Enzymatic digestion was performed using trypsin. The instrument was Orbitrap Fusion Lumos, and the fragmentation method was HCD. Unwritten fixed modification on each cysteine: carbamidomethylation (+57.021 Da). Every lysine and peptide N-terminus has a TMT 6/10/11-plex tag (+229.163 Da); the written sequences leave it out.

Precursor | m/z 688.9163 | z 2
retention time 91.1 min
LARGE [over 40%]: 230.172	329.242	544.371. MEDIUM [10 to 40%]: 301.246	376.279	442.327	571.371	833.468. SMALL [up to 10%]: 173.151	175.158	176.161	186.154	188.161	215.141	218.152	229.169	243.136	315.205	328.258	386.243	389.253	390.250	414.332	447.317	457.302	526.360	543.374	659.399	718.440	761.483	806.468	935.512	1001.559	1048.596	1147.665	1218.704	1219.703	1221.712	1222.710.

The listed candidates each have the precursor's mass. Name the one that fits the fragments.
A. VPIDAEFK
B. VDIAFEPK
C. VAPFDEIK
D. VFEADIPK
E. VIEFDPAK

Answer: E (VIEFDPAK). Series b and y, matched ions: 4 for A, 4 for B, 4 for C, 4 for D and 13 for E.

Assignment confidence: confident
Ion assignments:
- 376.28: y1
- 447.32: y2
- 544.37: y3
- 659.40: y4
- 806.47: y5
- 935.51: y6
- 1048.60: y7
- 329.24: b1
- 442.33: b2
- 571.37: b3
- 718.44: b4
- 833.47: b5
- 1001.56: b7
- 526.36: y3-H2O
- 301.25: a1
- 414.33: a2
- 543.37: a3
- 215.14: int(IE-CO)
- 243.14: int(IE)
- 230.17: tag ion